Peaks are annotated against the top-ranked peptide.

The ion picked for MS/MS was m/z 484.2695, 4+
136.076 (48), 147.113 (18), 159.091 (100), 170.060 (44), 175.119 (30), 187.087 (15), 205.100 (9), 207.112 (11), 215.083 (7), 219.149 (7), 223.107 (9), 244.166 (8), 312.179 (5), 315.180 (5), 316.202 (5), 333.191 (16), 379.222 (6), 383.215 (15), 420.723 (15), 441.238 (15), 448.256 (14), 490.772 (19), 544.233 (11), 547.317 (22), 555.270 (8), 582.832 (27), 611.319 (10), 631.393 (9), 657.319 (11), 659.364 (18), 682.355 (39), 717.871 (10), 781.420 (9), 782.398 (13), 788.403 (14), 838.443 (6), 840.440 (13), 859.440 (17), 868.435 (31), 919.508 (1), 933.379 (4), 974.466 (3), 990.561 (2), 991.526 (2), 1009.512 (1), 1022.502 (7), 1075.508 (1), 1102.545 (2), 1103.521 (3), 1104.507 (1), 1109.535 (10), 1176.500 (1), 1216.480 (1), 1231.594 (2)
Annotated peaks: y1 (175.12); y6 (782.40); y7++ (441.24); y8++ (490.77); y9++ (547.32); y10++ (582.83); b5 (544.23); b6 (657.32)
Likeliest peptide: DKGQDLLALVVAQHRDR
Confidence: high, 99%
Modifications: none; Chemical formula: C82H140N28O26; Theoretical neutral mass: 1933.0494 Da; Bond coverage: 8 of 16; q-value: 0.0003; Protein: Chromodomain-helicase-DNA-binding protein 1-like (Chd1l, Q9CXF7); Species: Mus musculus; Precursor neutral mass: 1933.049 Da; Residues the ladder does not order: D1-D5, A12-D16

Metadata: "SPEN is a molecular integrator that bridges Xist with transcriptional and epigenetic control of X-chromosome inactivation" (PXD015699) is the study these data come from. The origin of the sample is Mus musculus. Experimental condition: material: nuclear extract; extract: GFP-trap immunoprecipitate. Protease: trypsin. Spectra from Q Exactive HF-X, fragmentation method HCD.